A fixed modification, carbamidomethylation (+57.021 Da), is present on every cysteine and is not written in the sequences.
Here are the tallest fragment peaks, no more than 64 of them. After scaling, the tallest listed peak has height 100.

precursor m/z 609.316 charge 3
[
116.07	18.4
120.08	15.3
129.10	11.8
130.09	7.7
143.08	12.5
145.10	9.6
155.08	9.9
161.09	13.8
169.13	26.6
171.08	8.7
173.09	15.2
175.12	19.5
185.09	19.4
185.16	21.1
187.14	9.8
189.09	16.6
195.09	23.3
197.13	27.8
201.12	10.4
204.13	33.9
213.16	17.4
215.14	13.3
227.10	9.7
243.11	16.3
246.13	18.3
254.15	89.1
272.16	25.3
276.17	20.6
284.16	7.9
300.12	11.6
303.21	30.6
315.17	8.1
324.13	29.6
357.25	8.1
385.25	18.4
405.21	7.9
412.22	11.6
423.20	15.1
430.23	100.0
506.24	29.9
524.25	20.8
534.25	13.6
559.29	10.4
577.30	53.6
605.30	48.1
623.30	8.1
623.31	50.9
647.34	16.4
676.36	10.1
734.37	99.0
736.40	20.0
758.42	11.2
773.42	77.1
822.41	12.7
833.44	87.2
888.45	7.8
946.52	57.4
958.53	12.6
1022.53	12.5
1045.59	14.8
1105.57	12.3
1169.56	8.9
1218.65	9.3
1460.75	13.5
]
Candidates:
1. GHEVTVITTDPVFPEGK: 99%
Chemical formula: C82H128N20O27
Bonds covered: 12 of 16
Precursor neutral mass: 1824.926 Da
Residues whose order the peaks leave open: G1-H2, P14-E15, G16-K17
Identified fragments: 120.08 imm. F; 129.10 y(1)-H2O; 130.09 y(1)-NH3; 195.09 b(2); 204.13 y(2); 315.17 y(3)-H2O; 324.13 b(3); 412.22 y(4)-H2O; 423.20 b(4); 430.23 y(4); 506.24 b(5)-H2O; 524.25 b(5); 559.29 y(5)-H2O; 577.30 y(5); 605.30 b(6)-H2O; 623.31 b(6); 676.36 y(6); 736.40 b(7); 773.42 y(7); 888.45 y(8)

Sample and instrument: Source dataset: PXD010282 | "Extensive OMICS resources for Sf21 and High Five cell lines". Organisms in this study: Spodoptera frugiperda and Trichoplusia ni. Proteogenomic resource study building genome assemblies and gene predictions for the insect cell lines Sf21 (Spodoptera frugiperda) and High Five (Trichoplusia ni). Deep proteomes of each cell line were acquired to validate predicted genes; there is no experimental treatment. Sample details: strain: Sf21; material: cells; extract: tryptic peptides, high pH reversed-phase prefractionated; method: MaxQuant Andromeda peak list, HCD FTMS. Enzymatic digestion was performed using trypsin. These are deconvoluted peaks, so an ion of higher charge, the precursor included, can appear at its 1+ m/z.